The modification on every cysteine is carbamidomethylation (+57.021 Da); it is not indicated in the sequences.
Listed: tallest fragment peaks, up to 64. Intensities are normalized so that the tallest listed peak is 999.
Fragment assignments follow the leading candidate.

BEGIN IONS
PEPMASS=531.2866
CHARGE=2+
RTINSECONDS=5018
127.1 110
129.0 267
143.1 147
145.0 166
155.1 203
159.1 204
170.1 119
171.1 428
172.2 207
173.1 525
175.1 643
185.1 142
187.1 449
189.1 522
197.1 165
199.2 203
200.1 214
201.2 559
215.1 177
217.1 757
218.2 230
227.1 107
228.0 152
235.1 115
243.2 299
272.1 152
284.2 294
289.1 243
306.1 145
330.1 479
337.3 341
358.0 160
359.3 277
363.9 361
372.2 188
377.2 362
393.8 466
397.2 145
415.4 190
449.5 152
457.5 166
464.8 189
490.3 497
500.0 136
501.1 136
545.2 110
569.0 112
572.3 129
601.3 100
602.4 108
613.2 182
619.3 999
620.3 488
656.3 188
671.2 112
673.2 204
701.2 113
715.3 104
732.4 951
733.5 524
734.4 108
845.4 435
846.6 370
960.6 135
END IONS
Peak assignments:
175.1 → y(1) +R
306.1 → y(2) +M
377.2 → y(3) +A
490.3 → y(4) +L
619.3 → y(5) +E
732.4 → y(6) +L
845.4 → y(7) +L
960.6 → y(8) +D
217.1 → b(2) +TD
330.1 → b(3) +L
572.3 → b(5) +LE
289.1 → y(2)-NH3
601.3 → y(5)-H2O
189.1 → a(2)
620.3 → y(5) isotope
733.5 → y(6) isotope
Interpretation: TDLLELAMR
Confidence in the match: firm, 99%
Modified residues: none | Calculated mass: 1060.5587 Da | Backbone bonds with an ion: 8 of 8 | Protein's organism: Mycolicibacterium smegmatis | Order not fixed by the main ion series: none

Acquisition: Sample organism: Mycolicibacterium smegmatis. Conditions of this sample: material: whole cells; medium: Middlebrook 7H9; time: mid-exponential phase (OD600 0.8); genotype: wild type. Enzyme: trypsin. Measurements were performed with Orbitrap Fusion as the instrument. Fragment tolerance: 0.5 m/z.